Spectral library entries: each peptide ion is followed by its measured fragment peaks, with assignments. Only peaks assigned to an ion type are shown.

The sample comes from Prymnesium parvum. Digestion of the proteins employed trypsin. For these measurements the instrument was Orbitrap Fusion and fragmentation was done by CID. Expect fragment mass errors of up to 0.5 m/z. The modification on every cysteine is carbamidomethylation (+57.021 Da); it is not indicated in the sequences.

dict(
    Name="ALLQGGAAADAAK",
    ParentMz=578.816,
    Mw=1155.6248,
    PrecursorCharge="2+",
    mz_values=[185.2, 298.2, 404.2, 426.3, 430.4, 466.3, 475.2, 483.2, 486.7, 522.3, 540.3, 543.3, 546.3, 569.7, 594.4, 617.3, 657.4, 674.3, 682.5, 731.4, 753.5, 859.4, 860.3, 868.6, 972.5, 1010.5],
    intensity_values=[9, 26, 16, 28, 9, 5, 18, 18, 71, 5, 6, 3, 29, 65, 6, 13, 5, 29, 11, 100, 6, 49, 4, 4, 18, 6],
    assignment=["b2", "b3", "y4", "b4", "y10^2+", "b5-NH3", "y5", "b5", "y11^2+", "b6-H2O", "b6", "y12^2+", "y6", "precursor-H2O^2+", "b7-NH3", "y7", "y8-NH3", "y8", "b8", "y9", "b9", "y10", "y10 iso1", "b10", "y11", "b12"]
)
Certainty: 99%

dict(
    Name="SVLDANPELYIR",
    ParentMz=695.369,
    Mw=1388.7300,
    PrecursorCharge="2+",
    mz_values=[288.2, 300.3, 397.2, 415.2, 451.3, 468.2, 486.2, 564.2, 582.3, 583.3, 600.3, 602.3, 686.3, 773.5, 790.5, 826.4, 904.5, 921.4, 939.5, 940.5, 975.6, 1090.6, 1102.6, 1203.7, 1215.7],
    intensity_values=[7, 5, 4, 5, 22, 8, 14, 3, 6, 15, 29, 37, 9, 7, 100, 3, 34, 3, 8, 4, 15, 23, 4, 8, 5],
    assignment=["y2", "b3", "b4-H2O", "b4", "y3", "b5-H2O", "b5", "y4", "b6-H2O", "b6-NH3", "b6", "y10^2+", "precursor-H2O^2+", "y6-NH3", "y6", "b8", "y7", "b9-H2O", "b9", "b9 iso1", "y8", "y9", "b10", "y10", "b11"]
)
Certainty: 99%

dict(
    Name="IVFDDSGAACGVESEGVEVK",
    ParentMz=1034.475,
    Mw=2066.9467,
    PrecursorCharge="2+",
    mz_values=[375.2, 531.3, 590.4, 660.4, 716.4, 747.4, 787.5, 805.3, 876.5, 1015.5, 1025.5, 1192.6, 1193.6, 1263.7, 1264.7, 1321.6, 1391.6, 1392.8, 1693.8, 1694.7, 1921.8],
    intensity_values=[25, 56, 17, 29, 22, 54, 14, 29, 80, 11, 41, 100, 44, 85, 37, 36, 23, 15, 35, 33, 19],
    assignment=["y3", "y5", "b5", "y6", "b7-H2O", "y7", "b8-H2O", "b8", "y8", "y10-NH3", "precursor-H2O^2+", "y11", "y11 iso1", "y12", "y12 iso1", "b13", "y14", "y14 iso1", "b17", "b17 iso1", "b19"]
)
Certainty: 99%

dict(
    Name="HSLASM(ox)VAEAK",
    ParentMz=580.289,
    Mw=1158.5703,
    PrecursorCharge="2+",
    mz_values=[201.2, 218.2, 225.1, 338.2, 347.2, 409.2, 496.3, 571.3, 751.5, 822.5, 823.5, 935.6, 942.4, 943.4, 1013.5, 1022.6],
    intensity_values=[3, 7, 16, 6, 2, 6, 2, 100, 5, 13, 3, 22, 14, 4, 3, 15],
    assignment=["y2-NH3", "y2", "b2", "b3", "y3", "b4", "b5", "precursor-H2O^2+", "y7", "y8", "y8 iso1", "y9", "b9", "b9 iso1", "b10", "y10"]
)
Certainty: 99%